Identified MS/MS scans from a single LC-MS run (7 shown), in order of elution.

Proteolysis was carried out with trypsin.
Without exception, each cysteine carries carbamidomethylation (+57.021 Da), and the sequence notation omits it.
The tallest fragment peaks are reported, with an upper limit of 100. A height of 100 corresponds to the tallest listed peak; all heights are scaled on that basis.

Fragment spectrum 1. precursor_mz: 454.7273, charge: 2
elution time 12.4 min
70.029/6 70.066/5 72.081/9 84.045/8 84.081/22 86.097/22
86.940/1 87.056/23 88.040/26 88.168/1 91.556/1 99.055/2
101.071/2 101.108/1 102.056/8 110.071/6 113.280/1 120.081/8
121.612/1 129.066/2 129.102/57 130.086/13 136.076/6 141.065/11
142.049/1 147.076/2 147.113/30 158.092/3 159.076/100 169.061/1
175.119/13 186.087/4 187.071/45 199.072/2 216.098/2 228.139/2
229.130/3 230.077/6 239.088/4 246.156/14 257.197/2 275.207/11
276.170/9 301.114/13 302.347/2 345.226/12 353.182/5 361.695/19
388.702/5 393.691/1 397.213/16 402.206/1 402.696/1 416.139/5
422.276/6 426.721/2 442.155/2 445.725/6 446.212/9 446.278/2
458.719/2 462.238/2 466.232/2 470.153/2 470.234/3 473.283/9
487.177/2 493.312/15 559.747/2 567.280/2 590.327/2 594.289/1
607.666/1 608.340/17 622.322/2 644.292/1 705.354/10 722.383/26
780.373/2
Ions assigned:
- y1 +K, 147.113
- y2 +K, 275.207
- y3 +F, 422.276
- y4 +A, 493.312
- y5 +D, 608.340
- y6 +N, 722.383
- y6 2+, 361.695
- y7 2+ +A, 397.213
- b2 +DA, 187.071
- b3 +N, 301.114
- b4 +D, 416.139
- b5 +A, 487.177
- y1-H2O, 129.102
- y1-NH3, 130.086
- y2-H2O, 257.197
- y5-H2O, 590.327
- y6-NH3, 705.354
- y6-NH3 2+, 353.182
- y7-NH3 2+, 388.702
- b2-H2O, 169.061
- b5-NH3, 470.153
- a1, 88.040
- a2, 159.076
- precursor-H2O 2+, 445.725
- precursor-NH3 2+, 446.212
- internal-AN-CO, 158.092
- internal-AN, 186.087
- internal-ND, 230.077
- internal-FK, 276.170
- internal-DAFK, 462.238
- imm. K-NH3, 84.081
- imm. N, 87.056
- imm. K, 101.108
- imm. F, 120.081
Best match: DANDAFKK
Probability: 99%
Explained intensity: 74%

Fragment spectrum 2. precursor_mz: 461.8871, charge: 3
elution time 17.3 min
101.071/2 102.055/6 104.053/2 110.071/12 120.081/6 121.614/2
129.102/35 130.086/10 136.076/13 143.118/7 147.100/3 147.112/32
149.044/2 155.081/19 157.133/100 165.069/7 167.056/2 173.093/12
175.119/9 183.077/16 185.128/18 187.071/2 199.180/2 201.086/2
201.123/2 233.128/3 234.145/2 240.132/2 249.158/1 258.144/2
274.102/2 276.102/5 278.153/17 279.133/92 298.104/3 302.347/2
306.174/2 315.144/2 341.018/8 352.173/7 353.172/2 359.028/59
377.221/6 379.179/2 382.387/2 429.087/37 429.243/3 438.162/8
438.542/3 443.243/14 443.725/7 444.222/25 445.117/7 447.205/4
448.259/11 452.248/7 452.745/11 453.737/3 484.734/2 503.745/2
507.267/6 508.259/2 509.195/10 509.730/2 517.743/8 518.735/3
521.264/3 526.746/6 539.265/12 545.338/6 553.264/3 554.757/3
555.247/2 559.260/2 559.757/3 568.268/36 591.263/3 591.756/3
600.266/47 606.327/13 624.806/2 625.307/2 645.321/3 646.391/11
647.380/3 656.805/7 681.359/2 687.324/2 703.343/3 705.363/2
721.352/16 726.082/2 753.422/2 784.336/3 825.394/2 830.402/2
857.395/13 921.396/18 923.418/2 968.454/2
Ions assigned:
- y2 +PY, 279.133
- y5 +RDH, 687.324
- y8 2+ +EHV, 526.746
- y9 2+ +M(ox), 600.266
- y10 2+ +I, 656.805
- b2 +AI, 185.128
- b8, 968.454
- b8 2+, 484.734
- b9 2+ +H, 553.264
- y8-H2O 2+, 517.743
- y9-CH4SO 2+, 568.268
- y9-H2O 2+, 591.263
- y9-NH3 2+, 591.756
- y10-CH4SO 2+, 624.806
- a2, 157.133
- internal-HVRD, 508.259
- imm. E, 102.055
- imm. M, 104.053
- imm. H, 110.071
- imm. Y, 136.076
- y10-CH4SO 2+ M+1, 625.307
Best match: AIM(ox)EHVRDHPY
Probability: 95%
Explained intensity: 39%

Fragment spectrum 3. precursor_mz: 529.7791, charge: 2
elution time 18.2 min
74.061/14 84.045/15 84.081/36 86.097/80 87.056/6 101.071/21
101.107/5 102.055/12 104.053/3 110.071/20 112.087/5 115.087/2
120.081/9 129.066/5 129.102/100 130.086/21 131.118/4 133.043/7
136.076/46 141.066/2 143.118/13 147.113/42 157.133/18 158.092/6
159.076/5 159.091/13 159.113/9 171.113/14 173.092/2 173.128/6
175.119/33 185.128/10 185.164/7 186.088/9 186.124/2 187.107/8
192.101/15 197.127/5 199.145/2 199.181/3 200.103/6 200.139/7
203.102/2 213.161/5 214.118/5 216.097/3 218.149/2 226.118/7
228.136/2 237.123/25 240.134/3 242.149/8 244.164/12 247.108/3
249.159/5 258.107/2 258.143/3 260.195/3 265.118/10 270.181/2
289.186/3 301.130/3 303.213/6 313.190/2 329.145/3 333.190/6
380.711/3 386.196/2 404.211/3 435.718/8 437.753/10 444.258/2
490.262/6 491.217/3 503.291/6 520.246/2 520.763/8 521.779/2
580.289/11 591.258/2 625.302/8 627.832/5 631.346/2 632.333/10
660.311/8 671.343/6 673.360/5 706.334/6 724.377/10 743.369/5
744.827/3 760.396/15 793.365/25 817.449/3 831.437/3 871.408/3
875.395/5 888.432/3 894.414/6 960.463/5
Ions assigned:
- y1 +K, 147.113
- y2 +A, 218.149
- y3 +A, 289.186
- y4 +D, 404.211
- y6 +NL, 631.346
- y7 +E, 760.396
- y8 +Q, 888.432
- b2 +VA, 171.113
- y1-H2O, 129.102
- y1-NH3, 130.086
- y2-H2O, 200.139
- y4-H2O, 386.196
- y7-NH3, 743.369
- y8-NH3, 871.408
- y8-H2O 2+, 435.718
- b9-H2O, 894.414
- a2, 143.118
- precursor-H2O 2+, 520.763
- internal-DAA, 258.107
- internal-AQE, 329.145
- imm. E-H2O, 84.045
- imm. K-NH3, 84.081
- imm. L/I, 86.097
- imm. N, 87.056
- imm. Q, 101.071
- imm. K, 101.107
- imm. E, 102.055
Best match: VAQENLDAAK
Probability: 99%
Explained intensity: 45%

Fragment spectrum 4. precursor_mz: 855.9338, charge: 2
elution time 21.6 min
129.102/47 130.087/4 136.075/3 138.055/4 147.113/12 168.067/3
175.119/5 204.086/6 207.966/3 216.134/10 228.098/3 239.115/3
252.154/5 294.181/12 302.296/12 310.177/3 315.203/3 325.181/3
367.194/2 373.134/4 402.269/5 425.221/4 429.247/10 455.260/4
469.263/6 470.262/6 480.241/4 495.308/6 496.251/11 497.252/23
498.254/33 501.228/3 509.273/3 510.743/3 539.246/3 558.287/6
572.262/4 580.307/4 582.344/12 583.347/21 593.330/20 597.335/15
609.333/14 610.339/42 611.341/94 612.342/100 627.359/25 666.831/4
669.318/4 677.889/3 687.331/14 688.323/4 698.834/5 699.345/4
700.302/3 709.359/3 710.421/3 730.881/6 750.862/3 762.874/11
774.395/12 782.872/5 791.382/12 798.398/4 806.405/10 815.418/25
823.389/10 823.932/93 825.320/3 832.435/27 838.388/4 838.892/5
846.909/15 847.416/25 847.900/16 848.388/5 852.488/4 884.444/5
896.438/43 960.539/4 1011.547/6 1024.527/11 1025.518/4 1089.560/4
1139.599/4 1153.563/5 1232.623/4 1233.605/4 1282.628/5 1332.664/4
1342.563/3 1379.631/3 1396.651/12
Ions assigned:
- y1 +K, 147.113
- y2 +F, 294.181
- y3 +M, 425.221
- y4 +M(ox), 572.262
- y5 +Q, 700.302
- y7 +PV, 896.438
- y8 +K, 1024.527
- y9 +E, 1153.563
- y10 +E, 1282.628
- y11 +N, 1396.651
- y11 2+, 698.834
- y12 2+ +K, 762.874
- y13 2+ +S, 806.405
- b3 +VSK, 315.203
- b4 +N, 429.247
- b5 +E, 558.287
- b6 +E, 687.331
- b7 +K, 815.418
- b9 +PV, 1011.547
- b10 +Q, 1139.599
- b13 2+ +M(ox)MF, 782.872
- y1-H2O, 129.102
- y1-NH3, 130.087
- y7-CH4SO, 832.435
- y8-CH4SO, 960.539
- y11-CH4SO, 1332.664
- y11-NH3, 1379.631
- y11-CH4SO 2+, 666.831
- y12-CH4SO 2+, 730.881
- y13-CH4SO 2+, 774.395
- b6-H2O, 669.318
- b7-NH3, 798.398
- precursor-CH4SO 2+, 823.932
- precursor-H2O 2+, 846.909
- precursor-NH3 2+, 847.416
- internal-NEE, 373.134
- internal-KNEE, 501.228
Best match: VSKNEEKPVQM(ox)MFK
Probability: 98%
Explained intensity: 43%

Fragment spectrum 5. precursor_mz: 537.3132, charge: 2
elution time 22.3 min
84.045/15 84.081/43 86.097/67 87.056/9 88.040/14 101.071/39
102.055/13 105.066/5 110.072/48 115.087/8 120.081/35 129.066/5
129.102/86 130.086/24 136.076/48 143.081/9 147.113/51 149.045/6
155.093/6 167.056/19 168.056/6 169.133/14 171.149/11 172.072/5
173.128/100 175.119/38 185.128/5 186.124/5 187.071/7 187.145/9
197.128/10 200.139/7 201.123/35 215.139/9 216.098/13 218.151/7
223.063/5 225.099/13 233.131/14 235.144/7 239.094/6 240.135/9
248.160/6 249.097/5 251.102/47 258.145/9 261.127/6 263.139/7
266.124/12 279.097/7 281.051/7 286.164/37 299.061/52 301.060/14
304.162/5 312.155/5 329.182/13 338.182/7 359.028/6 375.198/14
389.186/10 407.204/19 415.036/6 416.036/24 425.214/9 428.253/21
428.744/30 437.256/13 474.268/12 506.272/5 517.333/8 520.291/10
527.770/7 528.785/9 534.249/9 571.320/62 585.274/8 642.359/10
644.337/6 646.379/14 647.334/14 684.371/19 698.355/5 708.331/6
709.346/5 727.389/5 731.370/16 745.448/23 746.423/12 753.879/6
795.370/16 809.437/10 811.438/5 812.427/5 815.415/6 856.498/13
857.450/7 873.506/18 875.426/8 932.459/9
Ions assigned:
- y1 +K, 147.113
- y4 +KLE, 517.333
- y5 +E, 646.379
- y6 +V, 745.448
- y7 +Q, 873.506
- y7 2+, 437.256
- b2 +SL, 201.123
- b3 +Q, 329.182
- b4 +V, 428.253
- y1-H2O, 129.102
- y1-NH3, 130.086
- y2-H2O, 258.145
- y7-NH3 2+, 428.744
- b3-NH3, 312.155
- a2, 173.128
- imm. E-H2O, 84.045
- imm. K-NH3, 84.081
- imm. L/I, 86.097
- imm. Q, 101.071
- imm. E, 102.055
Best match: SLQVEKLEK
Probability: 99%
Explained intensity: 38%

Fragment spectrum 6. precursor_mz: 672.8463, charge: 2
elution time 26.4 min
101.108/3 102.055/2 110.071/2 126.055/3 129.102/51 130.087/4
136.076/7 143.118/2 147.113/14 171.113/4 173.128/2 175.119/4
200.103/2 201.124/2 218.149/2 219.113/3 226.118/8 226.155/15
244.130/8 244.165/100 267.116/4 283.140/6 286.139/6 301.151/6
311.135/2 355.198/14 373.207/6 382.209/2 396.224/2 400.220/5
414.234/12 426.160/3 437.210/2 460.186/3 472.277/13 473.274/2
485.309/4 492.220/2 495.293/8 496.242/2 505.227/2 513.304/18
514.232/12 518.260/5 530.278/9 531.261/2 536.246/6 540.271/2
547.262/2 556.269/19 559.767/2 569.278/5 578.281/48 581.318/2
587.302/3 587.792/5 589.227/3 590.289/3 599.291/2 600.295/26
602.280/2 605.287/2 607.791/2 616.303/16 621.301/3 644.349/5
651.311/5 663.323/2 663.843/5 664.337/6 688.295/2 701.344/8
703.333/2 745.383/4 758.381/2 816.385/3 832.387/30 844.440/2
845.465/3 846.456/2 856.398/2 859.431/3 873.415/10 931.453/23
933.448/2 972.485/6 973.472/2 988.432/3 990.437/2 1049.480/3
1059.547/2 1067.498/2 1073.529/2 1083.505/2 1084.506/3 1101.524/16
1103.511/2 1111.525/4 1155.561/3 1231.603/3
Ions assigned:
- y1 +K, 147.113
- y2 +P, 244.165
- y3 +E, 373.207
- y4 +V, 472.277
- y5 +D, 587.302
- y6 +N, 701.344
- y7 +M, 832.387
- y8 +V, 931.453
- y9 +K, 1059.547
- y9 2+, 530.278
- y10 2+ +D, 587.792
- y11 +G, 1231.603
- y11 2+, 616.303
- b2 +IG, 171.113
- b3 +D, 286.139
- b4 +K, 414.234
- b5 +V, 513.304
- b6 +M, 644.349
- b7 +N, 758.381
- b8 +D, 873.415
- b8 2+, 437.210
- b9 +V, 972.485
- b10 +E, 1101.524
- y1-H2O, 129.102
- y1-NH3, 130.087
- y2-H2O, 226.155
- y3-H2O, 355.198
- y11-NH3 2+, 607.791
- b4-H2O, 396.224
- b5-H2O, 495.293
- b10-H2O, 1083.505
- b10-NH3, 1084.506
- a2, 143.118
- a5, 485.309
- a10, 1073.529
- precursor-H2O 2+, 663.843
- precursor-NH3 2+, 664.337
- internal-DK, 244.130
- internal-GDK, 301.151
- internal-GDKV, 400.220
- internal-VMND, 460.186
- imm. K, 101.108
- imm. E, 102.055
Best match: IGDKVMNDVEPK
Probability: 99%
Explained intensity: 64%

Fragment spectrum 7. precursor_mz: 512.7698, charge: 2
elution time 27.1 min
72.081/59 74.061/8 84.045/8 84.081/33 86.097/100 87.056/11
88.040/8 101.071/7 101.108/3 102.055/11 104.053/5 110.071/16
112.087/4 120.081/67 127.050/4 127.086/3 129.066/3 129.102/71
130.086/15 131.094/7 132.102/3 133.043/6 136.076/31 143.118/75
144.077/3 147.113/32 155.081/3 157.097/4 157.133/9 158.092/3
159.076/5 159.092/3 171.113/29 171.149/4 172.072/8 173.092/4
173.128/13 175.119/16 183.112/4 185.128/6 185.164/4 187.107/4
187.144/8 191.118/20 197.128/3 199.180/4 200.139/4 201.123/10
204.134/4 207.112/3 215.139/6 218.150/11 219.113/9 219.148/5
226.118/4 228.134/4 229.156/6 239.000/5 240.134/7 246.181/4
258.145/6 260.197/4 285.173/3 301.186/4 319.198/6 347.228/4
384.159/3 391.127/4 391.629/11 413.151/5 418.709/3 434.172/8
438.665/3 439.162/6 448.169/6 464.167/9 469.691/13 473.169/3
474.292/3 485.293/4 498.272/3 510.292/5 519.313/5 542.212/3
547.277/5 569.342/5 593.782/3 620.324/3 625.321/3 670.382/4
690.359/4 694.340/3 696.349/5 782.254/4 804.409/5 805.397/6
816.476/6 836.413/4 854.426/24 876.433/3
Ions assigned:
- y1 +K, 147.113
- y2 +I, 260.197
- y3 +S, 347.228
- y4 +Y, 510.292
- y5 +D, 625.321
- y6 +A, 696.349
- y8 +GT, 854.426
- b2 +AV, 171.113
- b3 +G, 228.134
- y1-H2O, 129.102
- y1-NH3, 130.086
- y8-H2O, 836.413
- y8-H2O 2+, 418.709
- a2, 143.118
- a3, 200.139
- internal-VGT-H2O, 240.134
- internal-VGT, 258.145
- imm. V, 72.081
- imm. T, 74.061
- imm. K-NH3, 84.081
- imm. L/I, 86.097
- imm. D, 88.040
- imm. K, 101.108
- imm. Y, 136.076
Best match: AVGTADYSIK
Probability: 99%
Explained intensity: 51%